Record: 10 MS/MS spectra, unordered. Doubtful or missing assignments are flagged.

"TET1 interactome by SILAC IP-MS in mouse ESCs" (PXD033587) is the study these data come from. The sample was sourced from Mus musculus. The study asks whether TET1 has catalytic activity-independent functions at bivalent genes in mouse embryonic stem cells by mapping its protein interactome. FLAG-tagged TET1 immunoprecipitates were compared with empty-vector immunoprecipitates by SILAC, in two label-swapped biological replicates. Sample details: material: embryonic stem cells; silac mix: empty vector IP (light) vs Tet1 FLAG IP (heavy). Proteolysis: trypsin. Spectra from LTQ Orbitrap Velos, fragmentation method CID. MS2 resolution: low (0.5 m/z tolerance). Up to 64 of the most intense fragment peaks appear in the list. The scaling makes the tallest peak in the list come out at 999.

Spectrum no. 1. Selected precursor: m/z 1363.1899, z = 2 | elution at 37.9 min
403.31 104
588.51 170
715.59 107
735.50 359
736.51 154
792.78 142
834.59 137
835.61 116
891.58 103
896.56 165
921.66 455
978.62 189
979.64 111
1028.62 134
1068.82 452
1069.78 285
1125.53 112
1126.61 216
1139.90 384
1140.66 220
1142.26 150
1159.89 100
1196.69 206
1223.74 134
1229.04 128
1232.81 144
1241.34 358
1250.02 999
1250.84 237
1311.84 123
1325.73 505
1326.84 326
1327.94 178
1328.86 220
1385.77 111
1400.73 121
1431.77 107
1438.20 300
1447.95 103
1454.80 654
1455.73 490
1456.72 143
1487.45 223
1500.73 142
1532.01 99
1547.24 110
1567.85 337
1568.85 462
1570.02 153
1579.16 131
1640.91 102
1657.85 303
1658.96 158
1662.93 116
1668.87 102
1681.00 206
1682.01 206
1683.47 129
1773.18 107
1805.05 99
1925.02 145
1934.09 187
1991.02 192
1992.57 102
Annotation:
| m/z | ion |
|---|---|
| 403.31 | y3 |
| 588.51 | y5 |
| 715.59 | b6 |
| 735.50 | y6 |
| 736.51 | y6 13C |
| 834.59 | y7 |
| 896.56 | y15-H2O++ |
| 921.66 | y8 |
| 1028.62 | b9-NH3 |
| 1068.82 | y9 |
| 1069.78 | y9 13C |
| 1250.02 | y21++ |
| 1325.73 | y11 |
| 1326.84 | y11 13C |
| 1400.73 | b12 |
| 1454.80 | y12 |
| 1455.73 | y12 13C |
| 1567.85 | y13 |
| 1568.85 | b13-H2O |
| 1570.02 | b13-H2O 13C |
| 1640.91 | b14-NH3 |
| 1657.85 | b14 |
| 1658.96 | b14 13C |
| 1662.93 | y14-H2O |
| 1681.00 | y14 |
| 1682.01 | y14 13C |
| 1805.05 | b15 |
| 1991.02 | b17 |
Possible identities:
- NLPQYVSNELLEE(cam)AFSVFGQVER, 0.75

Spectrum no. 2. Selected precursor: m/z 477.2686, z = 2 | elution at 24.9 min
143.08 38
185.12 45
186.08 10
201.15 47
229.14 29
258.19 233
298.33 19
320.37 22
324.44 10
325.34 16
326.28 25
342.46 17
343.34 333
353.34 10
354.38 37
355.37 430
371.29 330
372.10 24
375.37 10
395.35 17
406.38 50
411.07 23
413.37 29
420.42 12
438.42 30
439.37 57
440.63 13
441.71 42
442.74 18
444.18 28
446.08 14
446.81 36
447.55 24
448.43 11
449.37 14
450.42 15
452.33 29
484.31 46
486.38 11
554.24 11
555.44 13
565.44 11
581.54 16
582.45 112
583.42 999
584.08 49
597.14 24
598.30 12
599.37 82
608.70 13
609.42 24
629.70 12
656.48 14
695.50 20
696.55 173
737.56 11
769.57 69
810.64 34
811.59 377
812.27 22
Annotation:
| m/z | ion |
|---|---|
| 143.08 | b2 |
| 185.12 | y1 |
| 258.19 | b3 |
| 355.37 | y3 |
| 371.29 | b4 |
| 372.10 | b4 13C |
| 406.38 | y7++ |
| 452.33 | y4-H2O |
| 484.31 | b5 |
| 583.42 | y5 |
| 599.37 | b6 |
| 696.55 | y6 |
| 769.57 | b8 |
| 811.59 | y7 |
Possible identities:
- AADIIDGLR(+10), 0.99
Formula: C34[13C]6H70N8[15N]4O14 | Precursor error: +1.0 ppm | Intensity explained: 68%

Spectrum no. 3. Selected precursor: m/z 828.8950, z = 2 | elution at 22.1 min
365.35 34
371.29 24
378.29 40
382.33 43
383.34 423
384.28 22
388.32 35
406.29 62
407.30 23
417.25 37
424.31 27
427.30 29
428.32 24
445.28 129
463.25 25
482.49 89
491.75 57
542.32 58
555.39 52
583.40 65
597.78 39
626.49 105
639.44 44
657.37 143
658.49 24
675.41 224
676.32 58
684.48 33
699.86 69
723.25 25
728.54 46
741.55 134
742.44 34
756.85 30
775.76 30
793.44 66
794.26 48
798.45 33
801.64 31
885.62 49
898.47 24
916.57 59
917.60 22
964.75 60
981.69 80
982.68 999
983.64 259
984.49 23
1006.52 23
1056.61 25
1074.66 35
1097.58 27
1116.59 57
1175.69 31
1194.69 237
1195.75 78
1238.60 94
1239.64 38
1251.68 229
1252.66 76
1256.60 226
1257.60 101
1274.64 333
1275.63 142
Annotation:
| m/z | ion |
|---|---|
| 365.35 | y3-H2O |
| 378.29 | a5 |
| 383.34 | y3 |
| 384.28 | y3 13C |
| 388.32 | b5-H2O |
| 406.29 | b5 |
| 407.30 | b5 13C |
| 445.28 | b6-H2O |
| 463.25 | b6 |
| 482.49 | y4 |
| 542.32 | b7-H2O |
| 583.40 | y5 |
| 626.49 | y13++ |
| 657.37 | b8-H2O |
| 658.49 | b8-H2O 13C |
| 675.41 | b8 |
| 676.32 | b8 13C |
| 684.48 | y6 |
| 741.55 | y7 |
| 742.44 | y7 13C |
| 885.62 | y9 |
| 898.47 | b11-H2O |
| 916.57 | b11 |
| 917.60 | b11 13C |
| 982.68 | y10 |
| 983.64 | y10 13C |
| 1056.61 | b13-H2O |
| 1074.66 | b13 |
| 1097.58 | y11 |
| 1175.69 | b14 |
| 1194.69 | y12 |
| 1195.75 | y12 13C |
| 1251.68 | y13 |
| 1252.66 | y13 13C |
| 1256.60 | b15-H2O |
| 1257.60 | b15-H2O 13C |
| 1274.64 | b15 |
| 1275.63 | b15 13C |
Possible identities:
- SGGGFGPDPGSGTTVPTR(+10), 0.99
Formula: C63[13C]6H107N17[15N]4O26 | Precursor error: -1.5 ppm | Intensity explained: 81%

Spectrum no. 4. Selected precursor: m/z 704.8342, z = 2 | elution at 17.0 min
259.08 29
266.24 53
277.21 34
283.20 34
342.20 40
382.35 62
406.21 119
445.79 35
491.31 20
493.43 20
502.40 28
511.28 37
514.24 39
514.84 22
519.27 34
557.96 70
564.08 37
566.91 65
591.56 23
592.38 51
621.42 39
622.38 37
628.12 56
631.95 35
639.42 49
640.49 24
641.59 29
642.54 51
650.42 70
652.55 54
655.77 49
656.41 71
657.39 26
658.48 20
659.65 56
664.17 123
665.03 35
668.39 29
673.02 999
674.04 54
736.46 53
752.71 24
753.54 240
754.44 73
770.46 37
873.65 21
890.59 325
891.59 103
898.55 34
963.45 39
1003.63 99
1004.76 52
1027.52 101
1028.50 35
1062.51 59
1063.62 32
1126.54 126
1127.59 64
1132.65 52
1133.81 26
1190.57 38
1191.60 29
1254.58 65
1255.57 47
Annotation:
| m/z | ion |
|---|---|
| 259.08 | b2-H2O |
| 266.24 | y2-NH3 |
| 277.21 | b2 |
| 283.20 | y2 |
| 382.35 | y3 |
| 406.21 | b3 |
| 445.79 | y7++ |
| 491.31 | a4 |
| 493.43 | y4-H2O |
| 511.28 | y4 |
| 519.27 | b4 |
| 566.91 | y9++ |
| 621.42 | y5-H2O |
| 639.42 | y5 |
| 640.49 | y5 13C |
| 656.41 | b5 |
| 657.39 | b5 13C |
| 736.46 | y6-NH3 |
| 753.54 | y6 |
| 754.44 | y6 13C |
| 770.46 | b6 |
| 890.59 | y7 |
| 891.59 | y7 13C |
| 898.55 | b7 |
| 1003.63 | y8 |
| 1004.76 | y8 13C |
| 1027.52 | b8 |
| 1028.50 | b8 13C |
| 1126.54 | b9 |
| 1127.59 | b9 13C |
| 1132.65 | y9 |
| 1133.81 | y9 13C |
| 1254.58 | b10 |
| 1255.57 | b10 13C |
Possible identities:
- M(ox)EELHNQEVQK(+8), 0.99
Formula: C51[13C]6H93N15[15N]2O22S | Precursor error: -0.4 ppm | Intensity explained: 50%

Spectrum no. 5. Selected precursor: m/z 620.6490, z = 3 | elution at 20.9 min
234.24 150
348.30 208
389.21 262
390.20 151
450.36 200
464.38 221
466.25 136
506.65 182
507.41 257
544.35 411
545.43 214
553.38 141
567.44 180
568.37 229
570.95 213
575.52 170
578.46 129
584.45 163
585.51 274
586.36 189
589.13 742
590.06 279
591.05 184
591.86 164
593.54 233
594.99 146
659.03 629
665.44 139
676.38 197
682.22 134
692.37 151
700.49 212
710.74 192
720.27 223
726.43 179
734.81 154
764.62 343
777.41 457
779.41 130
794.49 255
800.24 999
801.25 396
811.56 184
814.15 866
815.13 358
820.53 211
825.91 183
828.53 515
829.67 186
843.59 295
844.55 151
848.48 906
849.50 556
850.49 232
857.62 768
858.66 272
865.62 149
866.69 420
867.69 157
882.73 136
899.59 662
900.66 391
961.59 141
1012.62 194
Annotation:
| m/z | ion |
|---|---|
| 234.24 | y2 |
| 389.21 | b7++ |
| 450.36 | y9++ |
| 544.35 | y6 |
| 570.95 | y12++ |
| 659.03 | b12++ |
| 692.37 | a6 |
| 700.49 | y7 |
| 720.27 | b6 |
| 764.62 | b15++ |
| 777.41 | b7 |
| 814.15 | b16++ |
| 828.53 | y8 |
| 829.67 | y8 13C |
| 848.48 | b8 |
| 849.50 | b8 13C |
| 857.62 | b17++ |
| 899.59 | y9 |
| 900.66 | y9 13C |
| 961.59 | b9 |
| 1012.62 | y10 |
Possible identities:
- (cam)-RC(cam)SAGMGALAQRPGGVSK, 0.65

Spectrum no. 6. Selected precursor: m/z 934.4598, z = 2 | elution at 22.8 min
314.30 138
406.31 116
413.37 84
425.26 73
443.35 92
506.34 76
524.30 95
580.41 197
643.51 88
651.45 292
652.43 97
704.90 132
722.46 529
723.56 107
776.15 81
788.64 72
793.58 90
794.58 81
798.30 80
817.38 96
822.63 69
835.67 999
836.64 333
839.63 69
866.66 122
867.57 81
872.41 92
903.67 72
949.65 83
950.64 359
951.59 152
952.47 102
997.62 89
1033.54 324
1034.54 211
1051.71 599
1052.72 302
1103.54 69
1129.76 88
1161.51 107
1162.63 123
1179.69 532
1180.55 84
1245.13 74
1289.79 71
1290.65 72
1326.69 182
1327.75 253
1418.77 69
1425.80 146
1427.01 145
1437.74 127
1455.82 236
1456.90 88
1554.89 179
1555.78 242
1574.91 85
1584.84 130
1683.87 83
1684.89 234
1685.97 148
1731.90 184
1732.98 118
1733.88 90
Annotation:
| m/z | ion |
|---|---|
| 314.30 | y2 |
| 413.37 | b3 |
| 425.26 | y3-H2O |
| 443.35 | y3 |
| 524.30 | b4-H2O |
| 580.41 | y4 |
| 651.45 | y5 |
| 652.43 | y5 13C |
| 722.46 | y6 |
| 723.56 | y6 13C |
| 817.38 | b6 |
| 835.67 | y7 |
| 836.64 | y7 13C |
| 866.66 | y14++ |
| 950.64 | y8 |
| 951.59 | y8 13C |
| 1033.54 | b8 |
| 1034.54 | b8 13C |
| 1051.71 | y9 |
| 1052.72 | y9 13C |
| 1162.63 | y10-NH3 |
| 1179.69 | y10 |
| 1180.55 | y10 13C |
| 1326.69 | y11 |
| 1425.80 | b12 |
| 1437.74 | y12-H2O |
| 1455.82 | y12 |
| 1456.90 | y12 13C |
| 1554.89 | b13 |
| 1584.84 | y13 |
| 1683.87 | b14 |
| 1731.90 | y14 |
| 1732.98 | y14 13C |
Possible identities:
- K(+8)FEEFQTDLAAHEER(+10), 0.99
Formula: C69[13C]12H120N16[15N]6O28 | Precursor error: +9.8 ppm | Intensity explained: 70%

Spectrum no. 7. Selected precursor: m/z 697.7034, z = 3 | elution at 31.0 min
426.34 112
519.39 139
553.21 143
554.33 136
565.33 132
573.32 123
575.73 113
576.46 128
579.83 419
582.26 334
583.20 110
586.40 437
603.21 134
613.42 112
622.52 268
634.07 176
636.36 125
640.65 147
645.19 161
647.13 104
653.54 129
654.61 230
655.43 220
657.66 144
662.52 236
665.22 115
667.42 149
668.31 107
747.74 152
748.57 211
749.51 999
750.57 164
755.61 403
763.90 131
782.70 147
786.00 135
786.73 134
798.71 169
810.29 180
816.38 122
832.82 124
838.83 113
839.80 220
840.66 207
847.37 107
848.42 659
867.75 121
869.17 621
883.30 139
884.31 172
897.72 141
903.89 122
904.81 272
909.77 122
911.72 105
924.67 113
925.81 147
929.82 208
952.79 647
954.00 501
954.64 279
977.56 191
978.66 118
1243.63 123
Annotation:
| m/z | ion |
|---|---|
| 426.34 | y3 |
| 582.26 | y9++ or b6 |
| 586.40 | y4 |
| 622.52 | b12++ |
| 749.51 | y5 |
| 750.57 | y5 13C |
| 755.61 | y12++ |
| 782.70 | b8 |
| 848.42 | y6 |
| 897.72 | b16++ |
| 904.81 | y15++ |
| 929.82 | b9 |
| 977.56 | y7 |
| 978.66 | y7 13C |
| 1243.63 | b12 |
Possible identities:
- IAVIGQSLFGQEVYC(cam)QLR(+10), 0.99
Formula: C87[13C]6H149N21[15N]4O27S | Precursor error: +1.2 ppm | Intensity explained: 34%

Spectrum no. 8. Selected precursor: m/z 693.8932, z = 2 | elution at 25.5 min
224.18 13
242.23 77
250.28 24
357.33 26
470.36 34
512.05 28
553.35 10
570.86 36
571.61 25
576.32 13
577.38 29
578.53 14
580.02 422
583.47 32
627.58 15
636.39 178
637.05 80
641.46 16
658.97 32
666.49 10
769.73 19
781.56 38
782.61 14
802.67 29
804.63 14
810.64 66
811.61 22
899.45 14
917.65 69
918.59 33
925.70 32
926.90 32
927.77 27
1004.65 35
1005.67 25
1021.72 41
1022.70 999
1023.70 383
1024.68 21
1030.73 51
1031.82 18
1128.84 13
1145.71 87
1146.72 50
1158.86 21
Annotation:
| m/z | ion |
|---|---|
| 242.23 | y2 |
| 357.33 | y3 |
| 470.36 | y4 |
| 512.05 | y9++ |
| 577.38 | b5 |
| 578.53 | b5 13C |
| 580.02 | y10++ |
| 583.47 | y5 |
| 636.39 | y11++ |
| 804.63 | b7 |
| 810.64 | y7 |
| 811.61 | y7 13C |
| 917.65 | b8 |
| 918.59 | b8 13C |
| 925.70 | y8 |
| 1004.65 | y9-H2O |
| 1022.70 | y9 |
| 1023.70 | y9 13C |
| 1030.73 | b9 |
| 1031.82 | b9 13C |
| 1145.71 | b10 |
| 1146.72 | b10 13C |
| 1158.86 | y10 |
Possible identities:
- DIK(+8)PDNLLLDSK(+8), 0.99
Formula: C48[13C]12H103N11[15N]4O21 | Precursor error: -1.3 ppm | Intensity explained: 83%

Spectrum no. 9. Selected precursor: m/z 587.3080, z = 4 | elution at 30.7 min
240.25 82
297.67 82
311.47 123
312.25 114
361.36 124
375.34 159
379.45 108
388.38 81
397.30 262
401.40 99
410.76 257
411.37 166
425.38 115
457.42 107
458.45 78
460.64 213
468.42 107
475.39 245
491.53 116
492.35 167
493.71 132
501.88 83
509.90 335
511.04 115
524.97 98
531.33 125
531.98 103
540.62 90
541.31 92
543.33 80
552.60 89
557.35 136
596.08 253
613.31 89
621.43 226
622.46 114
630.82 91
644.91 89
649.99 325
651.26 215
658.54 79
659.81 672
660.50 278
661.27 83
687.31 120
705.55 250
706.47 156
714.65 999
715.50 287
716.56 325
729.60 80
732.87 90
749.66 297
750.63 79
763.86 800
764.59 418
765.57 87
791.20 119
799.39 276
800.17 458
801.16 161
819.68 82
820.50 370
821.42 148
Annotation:
| m/z | ion |
|---|---|
| 375.34 | b6++ |
| 410.76 | b7++ or y7++ |
| 492.35 | b4 |
| 509.90 | y13+++ |
| 524.97 | b9++ |
| 621.43 | b5 |
| 622.46 | b5 13C |
| 649.99 | y11++ |
| 714.65 | y12++ |
| 763.86 | y13++ or b13++ |
| 799.39 | y14++ |
| 820.50 | y7 or b7 |
Possible identities:
- HQILEQAVEDYAETVHQLSK(+8), 0.99
Formula: C96[13C]6H160N26[15N]2O35 | Precursor error: +12.2 ppm | Intensity explained: 33%

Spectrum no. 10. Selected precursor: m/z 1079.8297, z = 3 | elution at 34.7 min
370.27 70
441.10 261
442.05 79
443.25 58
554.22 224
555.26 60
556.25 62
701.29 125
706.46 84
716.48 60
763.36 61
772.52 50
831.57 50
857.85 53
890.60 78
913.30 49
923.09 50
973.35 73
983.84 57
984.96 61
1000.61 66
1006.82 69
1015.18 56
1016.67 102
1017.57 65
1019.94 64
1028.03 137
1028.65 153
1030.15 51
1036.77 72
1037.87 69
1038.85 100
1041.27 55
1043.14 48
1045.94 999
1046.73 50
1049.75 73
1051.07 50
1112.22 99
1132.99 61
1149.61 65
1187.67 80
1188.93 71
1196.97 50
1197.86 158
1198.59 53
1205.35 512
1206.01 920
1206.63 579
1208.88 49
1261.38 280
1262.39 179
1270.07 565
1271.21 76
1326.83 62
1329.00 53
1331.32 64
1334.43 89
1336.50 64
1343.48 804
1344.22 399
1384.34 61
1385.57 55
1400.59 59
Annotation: no assignments
Possible identities: no peptide assigned